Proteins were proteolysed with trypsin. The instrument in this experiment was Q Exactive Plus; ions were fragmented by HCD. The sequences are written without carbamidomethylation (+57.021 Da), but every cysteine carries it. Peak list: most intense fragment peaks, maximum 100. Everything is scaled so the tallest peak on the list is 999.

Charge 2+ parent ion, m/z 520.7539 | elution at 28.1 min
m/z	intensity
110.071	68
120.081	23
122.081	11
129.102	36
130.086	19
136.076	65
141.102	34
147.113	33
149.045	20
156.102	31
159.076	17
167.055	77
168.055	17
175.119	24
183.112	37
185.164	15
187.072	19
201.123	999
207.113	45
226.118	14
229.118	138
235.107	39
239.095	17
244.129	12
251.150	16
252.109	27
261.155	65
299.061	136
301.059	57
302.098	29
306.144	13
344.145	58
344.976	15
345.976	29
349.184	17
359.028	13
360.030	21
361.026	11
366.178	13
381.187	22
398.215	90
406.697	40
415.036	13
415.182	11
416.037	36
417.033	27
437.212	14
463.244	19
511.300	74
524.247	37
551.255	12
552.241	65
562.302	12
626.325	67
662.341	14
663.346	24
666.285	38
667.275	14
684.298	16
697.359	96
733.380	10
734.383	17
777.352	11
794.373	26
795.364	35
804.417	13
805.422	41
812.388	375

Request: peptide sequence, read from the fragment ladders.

The neutral mass calculated from the precursor m/z 520.7539 and charge 2+ is 1039.493 Da.

y ions, from the C-terminus, starting at water plus a proton (19.018):
y1 147.113: +128.095 = K
y2 261.155: +114.042 = N
y3 398.215: +137.060 = H
y4 511.300: +113.085 = L/I
y5 626.325: +115.025 = D
y6 697.359: +71.034 = A
y7 812.388: +115.029 = D
Interval from the last y ion to the full peptide (MH+): 228.11 = a mass that would fit D + L/I, or E + V, or M + P

The b ladder begins at 1.007 (a proton) and is read from the N-terminus:
b2 229.118: +228.111 = a mass that would fit D + L/I, or E + V, or M + P
b3 344.145: +115.027 = D
b4 415.182: +71.037 = A

Sequence with mass gaps: [228.111 Da]DADLHNK. Read L as L or I.

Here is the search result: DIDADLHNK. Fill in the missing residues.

- DI: calculated 228.111, observed 228.111
The peptide's calculated mass is 1039.493 Da.

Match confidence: 99%
Ions assigned: 110.071 (immonium H) | 129.102 (y1-H2O) | 130.086 (y1-NH3) | 147.113 (y1) | 159.076 (internal DA-CO) | 187.072 (internal DA) | 201.123 (a2) | 229.118 (b2) | 244.129 (y2-NH3) | 251.150 (internal LH) | 252.109 (internal HN) | 261.155 (y2) | 302.098 (internal DAD) | 344.145 (b3) | 349.184 (y6++) | 366.178 (internal DLH) | 381.187 (y3-NH3) | 398.215 (y3) | 406.697 (y7++) | 415.182 (b4) | 437.212 (internal ADLH) | 463.244 (y8++) | 511.300 (y4) | 626.325 (y5) | 697.359 (y6) | 794.373 (y7-H2O) | 795.364 (y7-NH3) | 812.388 (y7)